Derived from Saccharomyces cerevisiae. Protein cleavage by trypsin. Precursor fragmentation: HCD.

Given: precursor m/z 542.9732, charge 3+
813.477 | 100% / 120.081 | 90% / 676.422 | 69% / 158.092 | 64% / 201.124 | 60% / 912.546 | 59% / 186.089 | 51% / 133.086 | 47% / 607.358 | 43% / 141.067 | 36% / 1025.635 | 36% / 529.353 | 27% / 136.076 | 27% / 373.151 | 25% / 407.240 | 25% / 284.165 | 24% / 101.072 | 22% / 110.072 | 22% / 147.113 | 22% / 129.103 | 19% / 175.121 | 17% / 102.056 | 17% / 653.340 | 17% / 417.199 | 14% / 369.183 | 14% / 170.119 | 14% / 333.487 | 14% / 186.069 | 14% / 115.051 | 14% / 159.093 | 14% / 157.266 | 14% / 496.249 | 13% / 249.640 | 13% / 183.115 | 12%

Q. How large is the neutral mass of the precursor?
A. The m/z less the proton mass (1.00728), all multiplied by 3, is 1625.898 Da.

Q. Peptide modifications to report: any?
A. No modification to report.

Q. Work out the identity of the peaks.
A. 175.121 = y(1); 529.353 = y(4); 676.422 = y(5); 813.477 = y(6); 407.240 = y(6)(2+); 912.546 = y(7); 1025.635 = y(8); 607.358 = y(10)(2+); 186.089 = b(2); 158.092 = a(2); 183.115 = internal IS-18; 201.124 = internal IS; 417.199 = internal DIST; 101.072 = Q immonium; 110.072 = H immonium; 120.081 = F immonium

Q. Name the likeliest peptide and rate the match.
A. NADISTIVHFLQLR (almost certain, 99%)

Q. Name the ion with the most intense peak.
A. That peak, m/z 813.477, is y(6): the last 6 residues (HFLQLR), charge 1+.

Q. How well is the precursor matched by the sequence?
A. Since the calculated m/z is 542.9703, the error works out to +5.4 ppm.

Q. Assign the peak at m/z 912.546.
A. Peak m/z 912.546 -> y(7): the last 7 residues (VHFLQLR), charge 1+.

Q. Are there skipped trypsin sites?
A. No, none.